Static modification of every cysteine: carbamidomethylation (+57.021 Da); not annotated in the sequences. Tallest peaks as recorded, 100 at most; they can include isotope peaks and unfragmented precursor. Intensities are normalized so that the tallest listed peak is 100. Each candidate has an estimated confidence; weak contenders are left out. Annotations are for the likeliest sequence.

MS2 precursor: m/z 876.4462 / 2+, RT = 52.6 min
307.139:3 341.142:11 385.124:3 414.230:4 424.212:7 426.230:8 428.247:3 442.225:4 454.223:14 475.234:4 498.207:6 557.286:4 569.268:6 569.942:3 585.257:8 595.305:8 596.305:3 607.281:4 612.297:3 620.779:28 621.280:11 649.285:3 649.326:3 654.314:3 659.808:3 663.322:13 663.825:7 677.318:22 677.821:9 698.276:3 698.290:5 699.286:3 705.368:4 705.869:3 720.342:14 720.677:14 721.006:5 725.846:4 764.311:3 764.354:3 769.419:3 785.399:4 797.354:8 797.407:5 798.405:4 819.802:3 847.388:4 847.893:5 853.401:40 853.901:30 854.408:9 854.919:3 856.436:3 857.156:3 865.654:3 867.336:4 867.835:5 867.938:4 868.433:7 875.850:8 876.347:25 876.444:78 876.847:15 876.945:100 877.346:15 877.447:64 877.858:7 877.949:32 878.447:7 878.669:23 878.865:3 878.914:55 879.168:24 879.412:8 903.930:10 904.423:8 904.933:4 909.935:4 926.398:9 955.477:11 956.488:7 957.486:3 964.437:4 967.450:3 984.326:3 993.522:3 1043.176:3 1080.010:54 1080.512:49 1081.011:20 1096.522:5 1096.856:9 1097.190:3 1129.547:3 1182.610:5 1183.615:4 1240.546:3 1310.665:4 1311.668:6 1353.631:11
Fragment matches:
  876.945 precursor^2 isotope
  876.444 precursor^2
  877.447 precursor^2 2nd isotope
  877.949 precursor^2 3rd isotope
  955.477 y7
  956.488 y7 isotope
  424.212 b5-H2O
  868.433 precursor-NH3^2 isotope
  1311.668 y11 isotope
  797.407 b9
  1182.610 y10
  1310.665 y11
  798.405 b9 isotope
  442.225 b5
  705.368 y12^2
  867.938 precursor-NH3^2
  1183.615 y10 isotope
  414.230 a5
  475.234 y3
  612.297 y4
  957.486 y7 2nd isotope
  705.869 y12^2 isotope
  993.522 b11
Candidate sequences:
- SGPTVQGGLPVFHWNR	possible, 55%

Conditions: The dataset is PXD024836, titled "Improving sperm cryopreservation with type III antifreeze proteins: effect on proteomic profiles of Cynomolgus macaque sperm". Conditions of this sample: organism: Macaca fascicularis; material: sperm. The peptides result from digestion with trypsin. MS/MS acquired on timsTOF Pro.